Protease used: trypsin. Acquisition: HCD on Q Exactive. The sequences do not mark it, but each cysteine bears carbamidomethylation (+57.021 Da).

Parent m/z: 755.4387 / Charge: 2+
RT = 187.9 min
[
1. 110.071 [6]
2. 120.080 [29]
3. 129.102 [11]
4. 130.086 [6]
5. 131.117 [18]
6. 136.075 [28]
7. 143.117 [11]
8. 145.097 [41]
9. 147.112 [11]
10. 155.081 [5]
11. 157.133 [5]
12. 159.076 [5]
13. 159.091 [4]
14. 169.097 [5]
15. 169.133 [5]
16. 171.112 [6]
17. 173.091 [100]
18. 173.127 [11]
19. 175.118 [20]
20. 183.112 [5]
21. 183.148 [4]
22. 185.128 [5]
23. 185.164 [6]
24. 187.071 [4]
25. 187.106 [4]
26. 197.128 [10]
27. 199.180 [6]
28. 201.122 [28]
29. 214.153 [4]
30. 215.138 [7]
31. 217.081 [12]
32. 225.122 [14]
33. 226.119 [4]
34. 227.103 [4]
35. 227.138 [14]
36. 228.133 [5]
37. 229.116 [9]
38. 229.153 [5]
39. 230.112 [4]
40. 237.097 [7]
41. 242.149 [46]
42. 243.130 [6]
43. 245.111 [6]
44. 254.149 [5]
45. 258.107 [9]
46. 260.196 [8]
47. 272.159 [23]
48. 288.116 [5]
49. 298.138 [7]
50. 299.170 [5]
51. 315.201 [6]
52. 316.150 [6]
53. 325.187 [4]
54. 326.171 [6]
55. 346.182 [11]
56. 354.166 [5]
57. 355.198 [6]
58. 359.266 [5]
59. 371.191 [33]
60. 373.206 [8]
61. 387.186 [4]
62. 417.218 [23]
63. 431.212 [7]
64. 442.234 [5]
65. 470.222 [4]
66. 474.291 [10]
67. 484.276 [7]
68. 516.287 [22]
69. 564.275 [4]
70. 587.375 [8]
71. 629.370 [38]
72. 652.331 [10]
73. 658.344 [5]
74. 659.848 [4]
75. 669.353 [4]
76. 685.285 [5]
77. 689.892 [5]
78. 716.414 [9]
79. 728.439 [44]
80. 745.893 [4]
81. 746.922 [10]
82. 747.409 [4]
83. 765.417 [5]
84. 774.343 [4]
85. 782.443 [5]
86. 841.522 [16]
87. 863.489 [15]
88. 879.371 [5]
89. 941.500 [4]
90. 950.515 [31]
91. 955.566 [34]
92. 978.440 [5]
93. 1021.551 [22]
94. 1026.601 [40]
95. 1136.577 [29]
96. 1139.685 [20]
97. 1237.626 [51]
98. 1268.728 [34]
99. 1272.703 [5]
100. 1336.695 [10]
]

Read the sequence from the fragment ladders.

From precursor m/z 755.4387 and charge 2+, the neutral mass comes to 1508.863 Da.

y ladder, read from the C-terminal end, beginning with water plus a proton (19.018):
y1 175.118: +156.100 = R
y3 346.182: +171.064 = maybe G + N; order not shown
y4 417.218: +71.036 = A
y5 516.287: +99.069 = V
y6 629.370: +113.083 = L/I
y7 728.439: +99.069 = V
y8 841.522: +113.083 = L/I
y9 955.566: +114.044 = N
y10 1026.601: +71.035 = A
y11 1139.685: +113.084 = L/I
y12 1268.728: +129.043 = maybe E
From the end of the y ladder to the whole peptide (MH+): 241.14 = maybe L/I + Q; order not shown

b series, reading in from the N-terminus, initial value a proton (1.007):
b2 242.149: +241.142 = maybe L/I + Q; order not shown
b3 371.191: +129.042 = maybe E
b4 484.276: +113.085 = L/I
b6 669.353: +185.077 = maybe A + N, or G + Q; order not shown
b7 782.443: +113.090 = L/I

These singly charged ions give only part of the sequence: [gap 241.142][gap 129.042]LANLVLVA[gap 171.064]R. L stands for leucine or isoleucine, which have the same mass.

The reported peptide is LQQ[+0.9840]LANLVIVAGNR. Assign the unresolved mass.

Gap 241.142 -> LQ (241.143)
Gap 129.042 -> Q[+0.9840] (129.043)
Gap 171.064 -> GN (171.064)
Total: 1508.867 Da calculated, 1508.863 Da from the precursor.

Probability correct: 0.99
Assignments:
175.118 y1
214.153 a2
225.122 b2-NH3
228.133 int VAG
242.149 b2
299.170 int LAN
346.182 y3
354.166 b3-NH3
371.191 b3
417.218 y4
484.276 b4
516.287 y5
629.370 y6
652.331 b6-NH3
669.353 b6
728.439 y7
746.922 parent-NH3++
765.417 b7-NH3
782.443 b7
841.522 y8
863.489 b8-H2O
955.566 y9
1026.601 y10
1139.685 y11
1268.728 y12